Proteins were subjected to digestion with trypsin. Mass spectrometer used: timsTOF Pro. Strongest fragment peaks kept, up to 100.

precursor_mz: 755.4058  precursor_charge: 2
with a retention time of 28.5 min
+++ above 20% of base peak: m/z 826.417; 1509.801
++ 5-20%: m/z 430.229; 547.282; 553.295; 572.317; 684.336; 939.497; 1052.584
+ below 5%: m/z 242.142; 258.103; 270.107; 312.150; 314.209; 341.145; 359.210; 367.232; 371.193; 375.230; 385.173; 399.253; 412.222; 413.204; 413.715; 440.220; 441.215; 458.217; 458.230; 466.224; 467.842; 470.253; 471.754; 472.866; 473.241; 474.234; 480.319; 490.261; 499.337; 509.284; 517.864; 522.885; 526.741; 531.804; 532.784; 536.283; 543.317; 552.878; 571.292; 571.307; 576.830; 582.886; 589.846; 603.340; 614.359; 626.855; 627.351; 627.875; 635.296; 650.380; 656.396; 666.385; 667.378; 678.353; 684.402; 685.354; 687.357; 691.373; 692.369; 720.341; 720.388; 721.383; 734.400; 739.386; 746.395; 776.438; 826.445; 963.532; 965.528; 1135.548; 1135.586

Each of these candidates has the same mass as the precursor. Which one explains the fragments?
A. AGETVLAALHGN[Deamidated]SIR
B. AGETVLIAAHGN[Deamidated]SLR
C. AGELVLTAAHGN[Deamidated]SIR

Option B. Looking at matched b and y ions, we get 13 for A, 16 for B and 13 for C.

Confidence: 0.98
Annotation: 375.230 -> y3, 490.261 -> y4, 547.282 -> y5, 684.336 -> y6, 826.417 -> y8, 413.715 -> y8^2, 939.497 -> y9, 470.253 -> y9^2, 1052.584 -> y10, 626.855 -> y12^2, 691.373 -> y13^2, 458.230 -> b5, 571.307 -> b6, 684.402 -> b7, 963.532 -> b10, 1135.586 -> b12, 473.241 -> y4-17, 341.145 -> b4-18, 440.220 -> b5-18, 553.295 -> b6-18, 666.385 -> b7-18, 430.229 -> a5, 543.317 -> a6, 656.396 -> a7, 746.395 -> parent-18^2, 1509.801 -> parent, 314.209 -> int. TVL, 627.351 -> y12^2 iso1